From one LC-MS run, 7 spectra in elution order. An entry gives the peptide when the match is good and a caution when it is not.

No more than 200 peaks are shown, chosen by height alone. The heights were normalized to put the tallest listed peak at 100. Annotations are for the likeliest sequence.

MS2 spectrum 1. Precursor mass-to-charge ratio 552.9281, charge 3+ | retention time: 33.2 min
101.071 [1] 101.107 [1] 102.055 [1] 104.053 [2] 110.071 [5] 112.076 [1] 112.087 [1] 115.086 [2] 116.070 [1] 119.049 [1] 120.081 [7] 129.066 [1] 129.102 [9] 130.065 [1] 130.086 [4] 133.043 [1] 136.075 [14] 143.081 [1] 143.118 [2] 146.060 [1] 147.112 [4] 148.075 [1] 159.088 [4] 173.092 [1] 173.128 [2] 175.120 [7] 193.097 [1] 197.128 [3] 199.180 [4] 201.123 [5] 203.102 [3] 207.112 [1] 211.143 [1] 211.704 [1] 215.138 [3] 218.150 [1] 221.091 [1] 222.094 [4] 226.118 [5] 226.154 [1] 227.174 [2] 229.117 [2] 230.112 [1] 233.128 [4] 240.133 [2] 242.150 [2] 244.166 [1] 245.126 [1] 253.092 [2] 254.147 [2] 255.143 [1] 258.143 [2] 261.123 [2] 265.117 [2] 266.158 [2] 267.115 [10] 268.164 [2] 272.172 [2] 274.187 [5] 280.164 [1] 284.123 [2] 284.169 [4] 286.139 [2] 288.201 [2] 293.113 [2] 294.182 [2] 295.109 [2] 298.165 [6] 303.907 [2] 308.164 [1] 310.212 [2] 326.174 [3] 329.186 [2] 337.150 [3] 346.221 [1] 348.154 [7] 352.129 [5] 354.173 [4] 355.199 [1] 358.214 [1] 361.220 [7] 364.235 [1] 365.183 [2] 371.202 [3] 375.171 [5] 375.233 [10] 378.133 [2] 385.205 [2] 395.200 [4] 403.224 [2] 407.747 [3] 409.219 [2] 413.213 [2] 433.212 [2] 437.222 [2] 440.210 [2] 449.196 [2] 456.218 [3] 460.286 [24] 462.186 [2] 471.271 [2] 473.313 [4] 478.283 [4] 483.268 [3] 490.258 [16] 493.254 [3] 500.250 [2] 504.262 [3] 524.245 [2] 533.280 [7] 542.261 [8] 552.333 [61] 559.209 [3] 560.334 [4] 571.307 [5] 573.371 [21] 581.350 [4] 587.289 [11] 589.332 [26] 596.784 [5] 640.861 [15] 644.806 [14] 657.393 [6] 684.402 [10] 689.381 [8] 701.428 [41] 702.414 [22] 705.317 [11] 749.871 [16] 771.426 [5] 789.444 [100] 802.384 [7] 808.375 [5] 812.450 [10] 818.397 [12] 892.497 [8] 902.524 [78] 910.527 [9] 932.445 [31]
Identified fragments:
ion	m/z
imm(K)	101.107
imm(E)	102.055
imm(M)	104.053
imm(H)	110.071
y1-H2O	129.102
y1-NH3	130.086
imm(Y)	136.075
y1	147.112
y3++	207.112
y2-H2O	266.158
a2	267.115
y2	284.169
b2	295.109
b3	352.129
y3-H2O	395.200
y3	413.213
y4-H2O	524.245
y4	542.261
y9++	596.784
y10-NH3++	644.806
y5	705.317
y6	818.397
y7	932.445
Putative peptide: MYGLPYNLYEEHK [confident]
Molecular formula: C77H109N17O22S
Error: -1.8 ppm
Share of listed intensity explained: 17%
Protein match: Probable acetate kinase (PPAR00522_LOCUS19293, A0A7S0VF08)
Residues: 171-183
Specificity: one end was not made by the enzyme

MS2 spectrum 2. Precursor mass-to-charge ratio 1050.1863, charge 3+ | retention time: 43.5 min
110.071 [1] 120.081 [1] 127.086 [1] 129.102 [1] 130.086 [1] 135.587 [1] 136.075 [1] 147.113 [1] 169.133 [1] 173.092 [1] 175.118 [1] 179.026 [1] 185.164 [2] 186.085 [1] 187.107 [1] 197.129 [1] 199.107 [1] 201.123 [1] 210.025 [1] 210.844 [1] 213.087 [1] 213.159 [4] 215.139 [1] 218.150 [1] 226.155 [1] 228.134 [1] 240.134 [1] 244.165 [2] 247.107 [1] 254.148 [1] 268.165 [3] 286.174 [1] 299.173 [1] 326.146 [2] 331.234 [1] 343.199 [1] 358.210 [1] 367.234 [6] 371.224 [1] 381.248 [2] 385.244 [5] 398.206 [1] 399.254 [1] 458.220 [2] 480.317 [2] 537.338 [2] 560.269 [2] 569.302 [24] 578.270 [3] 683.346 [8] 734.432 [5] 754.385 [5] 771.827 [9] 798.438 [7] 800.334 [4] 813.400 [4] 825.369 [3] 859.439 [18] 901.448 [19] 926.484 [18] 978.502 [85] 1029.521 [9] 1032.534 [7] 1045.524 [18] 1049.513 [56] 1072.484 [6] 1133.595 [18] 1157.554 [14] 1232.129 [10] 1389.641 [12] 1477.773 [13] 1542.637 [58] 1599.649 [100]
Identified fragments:
ion	m/z
imm(F)	120.081
y1-H2O	129.102
y1-NH3	130.086
imm(Y)	136.075
y1	147.113
y2-H2O	226.155
b3	228.134
y2	244.165
int(NPN)	326.146
y3	358.210
b8-H2O++	398.206
int(KAEE)	458.220
y5	569.302
y6	683.346
y7	754.385
b8	813.400
y8	901.448
b9	926.484
y9	1029.521
y10	1157.554
Putative peptide: GAVQKAEELVASTPDAYM[+15.9949]LQQFANPNNPK isolated at M+1 [fairly confident]
Molecular formula: C137H215N37O46S
Share of listed intensity explained: 19%
Protein match: Cysteine synthase (A6XGU9)
Residues: 138-166

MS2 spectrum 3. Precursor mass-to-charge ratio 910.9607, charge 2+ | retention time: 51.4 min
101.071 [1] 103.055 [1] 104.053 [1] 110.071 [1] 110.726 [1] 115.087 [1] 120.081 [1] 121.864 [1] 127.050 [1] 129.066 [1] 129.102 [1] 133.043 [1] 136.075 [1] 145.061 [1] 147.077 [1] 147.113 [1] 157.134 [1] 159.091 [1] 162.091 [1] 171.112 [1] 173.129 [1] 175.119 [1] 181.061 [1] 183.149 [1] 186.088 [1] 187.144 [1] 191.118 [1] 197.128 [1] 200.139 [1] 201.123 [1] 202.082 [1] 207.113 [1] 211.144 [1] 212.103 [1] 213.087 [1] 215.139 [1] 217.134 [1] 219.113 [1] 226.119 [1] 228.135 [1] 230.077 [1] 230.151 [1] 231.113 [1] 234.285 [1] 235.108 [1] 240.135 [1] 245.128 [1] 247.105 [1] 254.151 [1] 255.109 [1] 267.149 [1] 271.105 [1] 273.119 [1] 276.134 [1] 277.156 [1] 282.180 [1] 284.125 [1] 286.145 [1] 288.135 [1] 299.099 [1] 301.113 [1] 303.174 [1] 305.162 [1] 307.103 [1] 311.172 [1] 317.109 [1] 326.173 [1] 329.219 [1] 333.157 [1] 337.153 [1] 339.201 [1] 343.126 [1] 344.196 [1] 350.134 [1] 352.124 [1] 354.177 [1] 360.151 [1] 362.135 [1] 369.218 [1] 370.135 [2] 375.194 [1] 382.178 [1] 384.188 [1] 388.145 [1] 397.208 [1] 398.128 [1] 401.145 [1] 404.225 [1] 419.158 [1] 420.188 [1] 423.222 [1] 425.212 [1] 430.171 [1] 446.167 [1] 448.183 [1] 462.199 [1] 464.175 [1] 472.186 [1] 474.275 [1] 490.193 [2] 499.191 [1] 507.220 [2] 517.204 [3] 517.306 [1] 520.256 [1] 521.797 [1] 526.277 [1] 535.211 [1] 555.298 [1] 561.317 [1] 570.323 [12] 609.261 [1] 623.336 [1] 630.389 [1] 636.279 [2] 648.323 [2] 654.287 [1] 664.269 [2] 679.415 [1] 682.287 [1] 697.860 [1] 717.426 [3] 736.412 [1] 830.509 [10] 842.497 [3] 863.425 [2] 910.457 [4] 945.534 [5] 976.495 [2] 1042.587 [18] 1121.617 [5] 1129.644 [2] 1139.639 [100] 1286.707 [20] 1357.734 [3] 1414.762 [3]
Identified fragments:
ion	m/z
int(GA-CO)	101.071
imm(F)	120.081
int(GA)	129.066
int(LS-CO)	173.129
y1	175.119
int(GGA)	186.088
int(IT-CO)	187.144
int(AF-CO)	191.118
int(IT-H2O)	197.128
int(LS)	201.123
a2	207.113
int(PD)	213.087
int(IT)	215.139
int(FP-CO)	217.134
int(AF)	219.113
int(N[+0.9840]GG)	230.077
b2	235.108
int(FP)	245.128
int(GAF)	276.134
int(N[+0.9840]GGA)	301.113
y3	303.174
int(SN[+0.9840]GG)	317.109
int(PDL)	326.173
int(GGAF)	333.157
b3	350.134
y4	404.225
int(PPDL)	423.222
b5-H2O	446.167
b5	464.175
a6	507.220
b6-H2O	517.204
y5	517.306
y10++	521.797
b6	535.211
y11-H2O++	561.317
y11++	570.323
int(PPDLSL)	623.336
y6	630.389
a7	654.287
b7-H2O	664.269
b7	682.287
y7	717.426
y8	830.509
y9	945.534
y10	1042.587
y11	1139.639
y12	1286.707
y13	1357.734
y14	1414.762
Putative peptide: FSN[+0.9840]GGAFPPDLSLITGAR [fairly confident]
Molecular formula: C82H125N21O26
Error: -2.0 ppm
Share of listed intensity explained: 82%
Protein match: Cytochrome c domain-containing protein (PPAR00522_LOCUS13016, A0A7S0V9L0)
Residues: 171-188

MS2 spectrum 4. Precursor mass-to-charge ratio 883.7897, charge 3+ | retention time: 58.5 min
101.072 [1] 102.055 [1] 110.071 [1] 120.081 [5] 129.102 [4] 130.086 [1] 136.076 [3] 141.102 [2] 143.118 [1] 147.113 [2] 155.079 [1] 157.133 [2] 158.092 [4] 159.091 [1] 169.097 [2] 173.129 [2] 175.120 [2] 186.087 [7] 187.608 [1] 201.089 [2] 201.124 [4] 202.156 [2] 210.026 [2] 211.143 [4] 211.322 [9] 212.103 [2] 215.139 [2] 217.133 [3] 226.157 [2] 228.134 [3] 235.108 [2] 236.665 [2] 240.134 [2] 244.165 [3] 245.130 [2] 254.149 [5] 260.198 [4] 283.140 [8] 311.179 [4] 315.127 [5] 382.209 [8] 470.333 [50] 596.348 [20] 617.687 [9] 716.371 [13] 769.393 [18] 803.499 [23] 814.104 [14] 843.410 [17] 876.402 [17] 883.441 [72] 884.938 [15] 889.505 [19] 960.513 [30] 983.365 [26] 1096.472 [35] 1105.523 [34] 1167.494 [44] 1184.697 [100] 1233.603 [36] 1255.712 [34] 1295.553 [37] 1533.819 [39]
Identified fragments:
ion	m/z
imm(Q)	101.072
imm(E)	102.055
imm(F)	120.081
y1-H2O	129.102
y1-NH3	130.086
int(AP-CO)	141.102
y1	147.113
a2	158.092
int(AP)	169.097
b2	186.087
int(AE)	201.089
int(PL)	211.143
int(QV)	228.134
int(SF)	235.108
int(APA)	240.134
y2	260.198
int(PAN)	283.140
b3	315.127
int(PANV)	382.209
y4	470.333
y7	803.499
b9	983.365
b10	1096.472
b11	1167.494
y11	1184.697
b12	1295.553
Putative peptide: NAETGEEMVIAQVAPANVSFVPLLK + a sodium ion in place of a proton (+21.982 Da) (site open) [tentative]

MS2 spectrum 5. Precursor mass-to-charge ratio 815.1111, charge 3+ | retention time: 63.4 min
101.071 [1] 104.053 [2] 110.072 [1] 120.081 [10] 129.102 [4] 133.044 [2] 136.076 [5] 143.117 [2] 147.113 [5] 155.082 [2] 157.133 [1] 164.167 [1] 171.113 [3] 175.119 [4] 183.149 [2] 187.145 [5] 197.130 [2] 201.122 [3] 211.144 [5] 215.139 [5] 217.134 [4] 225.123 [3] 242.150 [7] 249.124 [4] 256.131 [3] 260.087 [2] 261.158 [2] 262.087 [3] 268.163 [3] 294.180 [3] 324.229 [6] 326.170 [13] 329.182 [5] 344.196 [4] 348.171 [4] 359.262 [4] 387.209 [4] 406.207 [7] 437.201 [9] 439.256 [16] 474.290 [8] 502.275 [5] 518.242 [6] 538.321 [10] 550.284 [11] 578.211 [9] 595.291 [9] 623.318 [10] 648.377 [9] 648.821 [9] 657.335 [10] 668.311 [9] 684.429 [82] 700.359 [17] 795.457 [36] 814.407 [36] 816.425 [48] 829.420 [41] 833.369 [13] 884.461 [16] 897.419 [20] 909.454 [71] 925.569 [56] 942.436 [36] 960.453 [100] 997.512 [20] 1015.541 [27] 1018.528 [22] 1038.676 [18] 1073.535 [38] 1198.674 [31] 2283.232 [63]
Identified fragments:
ion	m/z
imm(Q)	101.071
imm(M)	104.053
imm(F)	120.081
y1-H2O	129.102
imm(C(cam))	133.044
int(GL-CO)	143.117
y1	147.113
int(GL)	171.113
int(PI-CO)	183.149
int(LS)	201.122
int(PI)	211.144
a2	217.134
int(IQ)	242.150
int(TC[+57.0215])	262.087
int(PID)	326.170
b3	344.196
y3	359.262
int(PIDL)	439.256
y4	474.290
int(PIDLV)	538.321
y6	684.429
y7-NH3	795.457
b9	829.420
y8	925.569
b10-H2O	942.436
b10	960.453
b11	1073.535
y10	1198.674
Putative peptide: PFVNGGLSGMLATC[+57.0215]IIQPIDLVK [confident]
Molecular formula: C110H183N27O31S2
Error: +4.1 ppm
Share of listed intensity explained: 49%
Protein match: Uncharacterized protein (PPAR00522_LOCUS8147, A0A6U0UXS4)
Residues: 16-38

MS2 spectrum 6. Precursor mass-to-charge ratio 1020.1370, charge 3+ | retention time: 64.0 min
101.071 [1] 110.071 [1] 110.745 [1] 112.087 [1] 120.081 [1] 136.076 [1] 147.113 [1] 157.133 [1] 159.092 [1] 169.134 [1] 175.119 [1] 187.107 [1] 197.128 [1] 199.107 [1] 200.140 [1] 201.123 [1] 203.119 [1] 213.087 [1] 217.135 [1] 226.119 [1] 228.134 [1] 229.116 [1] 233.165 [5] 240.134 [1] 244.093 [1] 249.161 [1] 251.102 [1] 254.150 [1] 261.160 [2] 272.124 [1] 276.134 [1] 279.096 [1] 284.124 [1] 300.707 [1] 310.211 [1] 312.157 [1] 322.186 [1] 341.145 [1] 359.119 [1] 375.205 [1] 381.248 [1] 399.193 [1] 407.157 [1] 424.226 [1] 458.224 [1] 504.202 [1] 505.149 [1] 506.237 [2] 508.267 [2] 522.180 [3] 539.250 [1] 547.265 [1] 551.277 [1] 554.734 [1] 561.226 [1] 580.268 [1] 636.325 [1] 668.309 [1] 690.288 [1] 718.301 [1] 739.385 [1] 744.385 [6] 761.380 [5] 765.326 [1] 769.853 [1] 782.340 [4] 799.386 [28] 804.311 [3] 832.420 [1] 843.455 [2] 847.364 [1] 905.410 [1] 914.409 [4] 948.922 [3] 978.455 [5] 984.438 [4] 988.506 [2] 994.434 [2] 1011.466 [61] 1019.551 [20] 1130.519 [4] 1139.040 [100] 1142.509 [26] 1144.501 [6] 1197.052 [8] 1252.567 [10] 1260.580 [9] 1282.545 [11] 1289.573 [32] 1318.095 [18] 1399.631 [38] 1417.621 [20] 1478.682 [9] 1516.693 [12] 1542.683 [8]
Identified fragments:
ion	m/z
imm(Q)	101.071
imm(R-NH3)	112.087
imm(F)	120.081
imm(Y)	136.076
imm(W)	159.092
int(PV-CO)	169.134
y1	175.119
int(SV)	187.107
int(PV)	197.128
int(VQ-CO)	200.140
int(DP)	213.087
int(VQ)	228.134
a2	233.165
int(DQ)	244.093
int(YD-CO)	251.102
b2	261.160
int(QF)	276.134
int(YD)	279.096
int(PVI)	310.211
int(DPV)	312.157
y2	322.186
int(QDP)	341.145
int(DQD)	359.119
int(PVIA)	381.248
int(YDQ)	407.157
b3	424.226
y7++	506.237
y3	508.267
int(YDQD)	522.180
b4	539.250
y4	636.325
int(PDYQW)	690.288
b6	782.340
y5	799.386
y13-NH3++	847.364
y14++	905.410
y6	914.409
y15++	948.922
b8	978.455
y16++	984.438
y7-NH3	994.434
y7	1011.466
y19-NH3++	1130.519
y19++	1139.040
y8	1142.509
y21++	1260.580
y9	1289.573
y22++	1318.095
y23++	1399.631
y10	1417.621
y11	1516.693
Putative peptide: FIYDQDPVIASVGDVQFMPDYQWFR plus a sodium ion in place of a proton (+21.982 Da), site not determined [fairly confident]
Protein match: mitochondrial processing peptidase (PPAR00522_LOCUS13793, A0A7S0V6E6)
Residues: 462-486

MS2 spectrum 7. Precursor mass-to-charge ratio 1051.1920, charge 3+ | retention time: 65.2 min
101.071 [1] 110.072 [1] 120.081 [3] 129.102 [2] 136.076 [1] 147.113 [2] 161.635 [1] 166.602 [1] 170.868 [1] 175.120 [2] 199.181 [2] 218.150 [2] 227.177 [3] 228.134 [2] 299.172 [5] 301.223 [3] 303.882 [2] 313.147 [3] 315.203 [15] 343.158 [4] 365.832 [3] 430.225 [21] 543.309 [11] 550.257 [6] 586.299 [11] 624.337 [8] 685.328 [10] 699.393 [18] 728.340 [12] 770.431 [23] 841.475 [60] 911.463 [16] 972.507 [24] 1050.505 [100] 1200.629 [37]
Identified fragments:
ion	m/z
imm(Q)	101.071
imm(F)	120.081
y1-H2O	129.102
imm(Y)	136.076
y1	147.113
a2	199.181
y2	218.150
b2	227.177
int(VQ)	228.134
int(LGQ)	299.172
y3	315.203
int(VQD)	343.158
y4	430.225
y5	543.309
y7	699.393
y8	770.431
y9	841.475
y10	972.507
y12	1200.629
Putative peptide: LLGQPFSVGYNAMTDEVQDLMAAGVIDPAK isolated at M+1 [fairly confident]
Molecular formula: C139H220N34O45S2
Share of listed intensity explained: 57%
Protein match: Uncharacterized protein (PPAR00522_LOCUS17407, A0A7S0VAL2)
Residues: 496-525

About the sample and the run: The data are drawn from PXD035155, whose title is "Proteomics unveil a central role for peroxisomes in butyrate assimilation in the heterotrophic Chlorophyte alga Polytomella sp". The biological material was derived from Polytomella sp. SAG 198.80. Recorded for this sample: strain: SAG 198.80; material: cells; medium: HBP medium with butyrate (1 gC/L); time: exponential growth phase. Proteolysis: trypsin. Mass spectrometer used: Q Exactive HF.